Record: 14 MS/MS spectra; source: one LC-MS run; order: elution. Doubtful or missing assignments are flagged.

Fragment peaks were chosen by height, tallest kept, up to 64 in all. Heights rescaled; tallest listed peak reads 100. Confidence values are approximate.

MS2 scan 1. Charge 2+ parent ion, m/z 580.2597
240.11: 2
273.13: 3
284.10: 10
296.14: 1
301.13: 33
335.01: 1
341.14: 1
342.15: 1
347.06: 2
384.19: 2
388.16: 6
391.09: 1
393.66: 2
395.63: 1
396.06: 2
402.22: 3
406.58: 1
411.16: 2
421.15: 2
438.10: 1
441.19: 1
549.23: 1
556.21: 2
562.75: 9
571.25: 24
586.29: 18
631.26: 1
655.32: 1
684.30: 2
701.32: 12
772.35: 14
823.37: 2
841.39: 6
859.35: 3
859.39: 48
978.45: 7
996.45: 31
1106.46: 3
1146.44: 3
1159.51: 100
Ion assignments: no assignments
Top candidate: unknown

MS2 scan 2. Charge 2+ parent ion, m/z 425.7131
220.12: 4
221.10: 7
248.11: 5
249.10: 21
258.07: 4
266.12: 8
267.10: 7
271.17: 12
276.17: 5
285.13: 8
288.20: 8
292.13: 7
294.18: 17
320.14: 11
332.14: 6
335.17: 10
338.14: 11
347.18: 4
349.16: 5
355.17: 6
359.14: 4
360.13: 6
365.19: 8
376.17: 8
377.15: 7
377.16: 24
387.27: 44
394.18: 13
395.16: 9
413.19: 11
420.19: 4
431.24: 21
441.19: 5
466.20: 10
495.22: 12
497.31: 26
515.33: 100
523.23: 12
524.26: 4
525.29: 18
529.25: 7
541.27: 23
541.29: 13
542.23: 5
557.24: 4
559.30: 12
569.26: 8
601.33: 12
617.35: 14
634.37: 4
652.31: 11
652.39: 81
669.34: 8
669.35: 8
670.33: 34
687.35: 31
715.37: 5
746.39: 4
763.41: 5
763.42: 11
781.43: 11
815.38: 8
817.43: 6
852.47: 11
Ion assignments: no assignments
Top candidate: no confident match

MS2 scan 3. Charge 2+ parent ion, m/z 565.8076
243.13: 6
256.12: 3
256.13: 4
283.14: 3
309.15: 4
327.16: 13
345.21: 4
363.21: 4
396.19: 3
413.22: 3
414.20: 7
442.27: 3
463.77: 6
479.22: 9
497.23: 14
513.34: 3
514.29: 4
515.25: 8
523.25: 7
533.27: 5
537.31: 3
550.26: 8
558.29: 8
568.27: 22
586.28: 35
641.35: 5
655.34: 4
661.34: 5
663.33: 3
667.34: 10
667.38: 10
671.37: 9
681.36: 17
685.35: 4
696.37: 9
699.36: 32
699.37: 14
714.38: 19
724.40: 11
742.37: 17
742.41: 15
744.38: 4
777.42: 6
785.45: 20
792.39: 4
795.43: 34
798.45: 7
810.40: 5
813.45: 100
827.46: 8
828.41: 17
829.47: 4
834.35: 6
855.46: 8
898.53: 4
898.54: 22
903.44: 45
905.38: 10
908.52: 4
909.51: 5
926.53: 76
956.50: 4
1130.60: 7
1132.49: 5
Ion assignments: no assignments
Top candidate: unassigned

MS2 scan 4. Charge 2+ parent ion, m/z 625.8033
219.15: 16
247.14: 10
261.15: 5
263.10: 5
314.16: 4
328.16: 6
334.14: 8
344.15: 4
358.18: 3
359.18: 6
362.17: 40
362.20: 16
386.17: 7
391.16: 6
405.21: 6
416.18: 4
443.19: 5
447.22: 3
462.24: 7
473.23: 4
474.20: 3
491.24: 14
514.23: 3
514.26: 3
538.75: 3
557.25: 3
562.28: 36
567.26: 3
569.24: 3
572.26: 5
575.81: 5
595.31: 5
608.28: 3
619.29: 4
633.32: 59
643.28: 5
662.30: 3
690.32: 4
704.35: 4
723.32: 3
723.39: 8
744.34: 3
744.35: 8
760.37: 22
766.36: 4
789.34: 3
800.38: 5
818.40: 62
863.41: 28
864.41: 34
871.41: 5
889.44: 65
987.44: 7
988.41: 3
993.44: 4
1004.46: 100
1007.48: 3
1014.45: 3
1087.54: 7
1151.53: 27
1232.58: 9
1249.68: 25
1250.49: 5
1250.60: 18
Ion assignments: no assignments
Top candidate: not identified

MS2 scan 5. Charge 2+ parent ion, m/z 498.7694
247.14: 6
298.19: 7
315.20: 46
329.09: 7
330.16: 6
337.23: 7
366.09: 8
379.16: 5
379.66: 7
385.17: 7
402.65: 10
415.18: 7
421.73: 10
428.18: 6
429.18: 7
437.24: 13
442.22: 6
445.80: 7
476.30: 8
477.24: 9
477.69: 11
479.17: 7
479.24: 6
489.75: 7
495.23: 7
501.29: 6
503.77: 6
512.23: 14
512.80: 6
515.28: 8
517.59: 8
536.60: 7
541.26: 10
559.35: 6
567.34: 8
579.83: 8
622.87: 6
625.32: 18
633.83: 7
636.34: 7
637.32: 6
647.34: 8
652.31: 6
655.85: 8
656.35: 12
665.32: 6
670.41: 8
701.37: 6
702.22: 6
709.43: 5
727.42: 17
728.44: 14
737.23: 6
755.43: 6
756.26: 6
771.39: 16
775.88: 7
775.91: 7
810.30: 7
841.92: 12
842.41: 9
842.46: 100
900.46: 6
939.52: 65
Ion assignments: no assignments
Top candidate: not identified

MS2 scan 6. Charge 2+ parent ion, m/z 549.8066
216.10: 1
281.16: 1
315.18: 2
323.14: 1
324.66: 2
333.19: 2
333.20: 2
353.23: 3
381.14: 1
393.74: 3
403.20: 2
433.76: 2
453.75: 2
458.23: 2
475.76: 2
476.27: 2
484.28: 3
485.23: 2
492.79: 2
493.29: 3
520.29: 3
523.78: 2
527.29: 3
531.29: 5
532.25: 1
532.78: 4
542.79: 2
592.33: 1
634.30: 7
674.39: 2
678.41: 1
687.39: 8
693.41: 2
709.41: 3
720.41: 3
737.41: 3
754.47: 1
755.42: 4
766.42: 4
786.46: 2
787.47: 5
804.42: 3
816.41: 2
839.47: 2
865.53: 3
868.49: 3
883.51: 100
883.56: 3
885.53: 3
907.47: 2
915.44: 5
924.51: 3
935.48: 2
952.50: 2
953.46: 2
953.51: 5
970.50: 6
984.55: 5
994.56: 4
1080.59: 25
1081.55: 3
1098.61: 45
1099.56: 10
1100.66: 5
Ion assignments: no assignments
Top candidate: none found

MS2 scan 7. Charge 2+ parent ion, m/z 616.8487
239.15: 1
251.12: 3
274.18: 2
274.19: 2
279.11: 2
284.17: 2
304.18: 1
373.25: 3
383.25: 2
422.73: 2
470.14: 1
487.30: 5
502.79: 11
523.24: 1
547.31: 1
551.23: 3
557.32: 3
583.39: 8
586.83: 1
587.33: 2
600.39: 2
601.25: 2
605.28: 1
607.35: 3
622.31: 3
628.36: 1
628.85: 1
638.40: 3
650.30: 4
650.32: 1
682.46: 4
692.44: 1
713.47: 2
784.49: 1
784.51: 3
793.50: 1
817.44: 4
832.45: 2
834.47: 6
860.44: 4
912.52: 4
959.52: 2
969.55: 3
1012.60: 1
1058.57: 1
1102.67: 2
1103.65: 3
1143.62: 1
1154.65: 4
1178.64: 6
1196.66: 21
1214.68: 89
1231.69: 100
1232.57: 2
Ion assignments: no assignments
Top candidate: no reliable match

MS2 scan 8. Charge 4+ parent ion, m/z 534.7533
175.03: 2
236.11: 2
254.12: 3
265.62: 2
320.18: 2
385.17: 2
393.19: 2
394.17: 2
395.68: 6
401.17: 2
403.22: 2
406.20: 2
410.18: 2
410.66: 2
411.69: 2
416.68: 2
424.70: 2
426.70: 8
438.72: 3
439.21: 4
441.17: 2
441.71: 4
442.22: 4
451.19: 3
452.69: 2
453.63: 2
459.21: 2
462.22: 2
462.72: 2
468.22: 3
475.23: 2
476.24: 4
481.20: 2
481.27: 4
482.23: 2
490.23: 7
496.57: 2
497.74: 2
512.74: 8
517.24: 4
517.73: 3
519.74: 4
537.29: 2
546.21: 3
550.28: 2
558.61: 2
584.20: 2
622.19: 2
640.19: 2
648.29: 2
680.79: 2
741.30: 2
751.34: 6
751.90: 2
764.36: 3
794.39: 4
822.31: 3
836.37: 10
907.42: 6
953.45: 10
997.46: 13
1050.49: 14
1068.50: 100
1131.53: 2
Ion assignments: no assignments
Top candidate: no reliable match

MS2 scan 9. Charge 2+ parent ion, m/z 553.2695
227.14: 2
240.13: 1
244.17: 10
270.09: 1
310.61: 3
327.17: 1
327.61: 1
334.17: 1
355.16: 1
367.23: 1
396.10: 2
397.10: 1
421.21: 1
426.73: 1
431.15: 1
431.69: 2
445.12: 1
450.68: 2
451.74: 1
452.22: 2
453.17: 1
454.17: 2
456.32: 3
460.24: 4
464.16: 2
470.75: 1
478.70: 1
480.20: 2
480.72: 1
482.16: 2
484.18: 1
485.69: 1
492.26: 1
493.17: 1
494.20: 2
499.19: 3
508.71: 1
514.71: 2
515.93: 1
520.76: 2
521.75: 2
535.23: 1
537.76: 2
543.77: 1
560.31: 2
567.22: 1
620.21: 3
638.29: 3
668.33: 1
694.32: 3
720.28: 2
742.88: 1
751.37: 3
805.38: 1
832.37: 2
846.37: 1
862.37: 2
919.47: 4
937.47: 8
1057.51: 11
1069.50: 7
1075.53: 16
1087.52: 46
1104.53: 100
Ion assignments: no assignments
Top candidate: no reliable match

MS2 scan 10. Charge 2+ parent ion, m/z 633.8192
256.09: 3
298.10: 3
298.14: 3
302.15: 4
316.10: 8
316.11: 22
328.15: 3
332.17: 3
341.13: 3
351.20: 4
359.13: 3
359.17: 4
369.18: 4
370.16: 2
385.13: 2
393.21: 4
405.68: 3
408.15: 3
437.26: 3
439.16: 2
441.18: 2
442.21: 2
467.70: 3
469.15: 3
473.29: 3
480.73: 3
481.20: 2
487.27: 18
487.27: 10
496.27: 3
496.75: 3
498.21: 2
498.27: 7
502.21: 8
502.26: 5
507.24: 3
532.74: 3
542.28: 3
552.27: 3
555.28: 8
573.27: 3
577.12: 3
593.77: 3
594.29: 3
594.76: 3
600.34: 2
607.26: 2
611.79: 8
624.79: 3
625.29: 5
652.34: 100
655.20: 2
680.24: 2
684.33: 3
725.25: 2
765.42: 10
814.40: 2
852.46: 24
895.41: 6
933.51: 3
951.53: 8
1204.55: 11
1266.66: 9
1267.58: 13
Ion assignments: no assignments
Top candidate: unassigned

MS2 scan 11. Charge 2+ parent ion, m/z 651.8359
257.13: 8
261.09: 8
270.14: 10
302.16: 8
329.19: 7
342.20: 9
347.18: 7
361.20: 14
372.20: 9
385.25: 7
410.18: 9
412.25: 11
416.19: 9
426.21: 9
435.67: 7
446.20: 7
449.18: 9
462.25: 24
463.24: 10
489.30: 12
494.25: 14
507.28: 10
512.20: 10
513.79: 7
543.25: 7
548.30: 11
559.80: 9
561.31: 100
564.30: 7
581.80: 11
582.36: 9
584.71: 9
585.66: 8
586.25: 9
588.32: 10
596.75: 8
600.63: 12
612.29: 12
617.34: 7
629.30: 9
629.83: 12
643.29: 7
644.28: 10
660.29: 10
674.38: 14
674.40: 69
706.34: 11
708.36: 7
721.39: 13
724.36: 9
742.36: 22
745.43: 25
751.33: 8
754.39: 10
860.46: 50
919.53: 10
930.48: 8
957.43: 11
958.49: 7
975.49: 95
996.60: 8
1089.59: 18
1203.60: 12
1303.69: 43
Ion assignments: no assignments
Top candidate: none found

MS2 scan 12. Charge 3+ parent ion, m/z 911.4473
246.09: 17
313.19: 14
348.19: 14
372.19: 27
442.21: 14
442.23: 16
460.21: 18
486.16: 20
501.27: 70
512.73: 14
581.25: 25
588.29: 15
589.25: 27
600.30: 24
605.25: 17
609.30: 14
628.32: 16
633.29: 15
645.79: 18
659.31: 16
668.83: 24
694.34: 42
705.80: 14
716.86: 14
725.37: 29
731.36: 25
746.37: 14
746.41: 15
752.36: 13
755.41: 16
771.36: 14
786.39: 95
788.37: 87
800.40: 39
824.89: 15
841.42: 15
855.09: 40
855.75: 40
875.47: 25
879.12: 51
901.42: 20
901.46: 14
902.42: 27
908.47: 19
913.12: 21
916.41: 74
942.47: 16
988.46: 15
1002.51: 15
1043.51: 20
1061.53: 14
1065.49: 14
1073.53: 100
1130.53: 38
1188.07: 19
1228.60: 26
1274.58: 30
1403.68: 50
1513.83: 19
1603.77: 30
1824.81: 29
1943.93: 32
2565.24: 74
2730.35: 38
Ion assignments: no assignments
Top candidate: unassigned

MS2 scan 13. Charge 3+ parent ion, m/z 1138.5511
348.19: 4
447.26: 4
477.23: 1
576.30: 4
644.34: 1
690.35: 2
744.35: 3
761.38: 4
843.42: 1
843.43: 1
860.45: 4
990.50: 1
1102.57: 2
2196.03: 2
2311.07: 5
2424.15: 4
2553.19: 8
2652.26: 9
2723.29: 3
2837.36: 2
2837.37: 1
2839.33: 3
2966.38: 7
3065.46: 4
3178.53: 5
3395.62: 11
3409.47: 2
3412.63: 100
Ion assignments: no assignments
Top candidate: not identified
Part of the spectrum fits: AYLVENAVELDDDAMEAYLGGEEPSIETIKK, 3+, precursor 1138.21. Ions: 348.19: b3+, 447.26: b4+, 576.30: b5+, 690.35: b6+, 761.38: b7+, 860.45: b8+, 1102.57: b10+, 2196.03: y20+, 2311.07: y21+, 2424.15: y22+, 2553.19: y23+, 2652.26: y24+, 2723.29: y25+, 2837.36: y26+, 2966.38: y27+, 3065.46: y28+, 3178.53: y29+

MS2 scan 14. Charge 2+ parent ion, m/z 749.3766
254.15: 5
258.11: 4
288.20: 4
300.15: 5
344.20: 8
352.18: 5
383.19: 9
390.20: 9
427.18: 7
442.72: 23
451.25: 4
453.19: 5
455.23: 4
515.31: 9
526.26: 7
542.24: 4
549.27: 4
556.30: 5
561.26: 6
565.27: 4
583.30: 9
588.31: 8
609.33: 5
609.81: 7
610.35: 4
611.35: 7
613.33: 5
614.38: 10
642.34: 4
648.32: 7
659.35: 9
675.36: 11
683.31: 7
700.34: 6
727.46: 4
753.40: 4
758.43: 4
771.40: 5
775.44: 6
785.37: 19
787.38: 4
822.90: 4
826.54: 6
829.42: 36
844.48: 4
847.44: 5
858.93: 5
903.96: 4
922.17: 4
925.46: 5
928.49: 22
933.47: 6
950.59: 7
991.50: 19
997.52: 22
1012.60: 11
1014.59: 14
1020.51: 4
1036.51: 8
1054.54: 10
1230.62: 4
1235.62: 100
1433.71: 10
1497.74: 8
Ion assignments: no assignments
Top candidate: no confident match

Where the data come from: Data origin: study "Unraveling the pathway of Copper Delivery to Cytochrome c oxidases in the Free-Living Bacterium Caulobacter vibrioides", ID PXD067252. The sample analysed here came from Caulobacter vibrioides NA1000. Recorded for this sample: strain: NA1000; material: whole cells. Digestion: trypsin. The instrument was timsTOF Pro.